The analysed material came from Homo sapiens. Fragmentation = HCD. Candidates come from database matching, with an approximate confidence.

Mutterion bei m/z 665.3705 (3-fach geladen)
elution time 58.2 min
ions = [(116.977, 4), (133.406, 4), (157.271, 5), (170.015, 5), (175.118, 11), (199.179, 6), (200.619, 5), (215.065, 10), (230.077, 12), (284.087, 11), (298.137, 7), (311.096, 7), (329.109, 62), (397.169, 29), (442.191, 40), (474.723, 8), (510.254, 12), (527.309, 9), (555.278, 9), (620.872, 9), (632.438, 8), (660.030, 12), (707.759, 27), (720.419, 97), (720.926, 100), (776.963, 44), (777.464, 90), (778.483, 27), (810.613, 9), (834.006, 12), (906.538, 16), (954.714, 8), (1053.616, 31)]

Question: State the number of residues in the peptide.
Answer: Peptide length = 17 residues.

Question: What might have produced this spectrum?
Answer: [Acetyl]-GDNLLLSSVFQFSKKIR
How sure: firm
Lower-ranked matches: none

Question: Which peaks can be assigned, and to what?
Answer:
y12++ M+1	720.93
y12++	720.42
b3+	329.11
y13++	776.96
b4+	442.19
y8+	1053.62
y6+	778.48
y7+	906.54
int(DN)	230.08
y1+	175.12
b2+	215.07
b5+	555.28
y8++	527.31
b3-H2O+	311.10

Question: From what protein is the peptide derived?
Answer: Centrosomal protein of 170 kDa (CEP170, Q5SW79), residues 1413 to 1429 (shared; other genes: 1).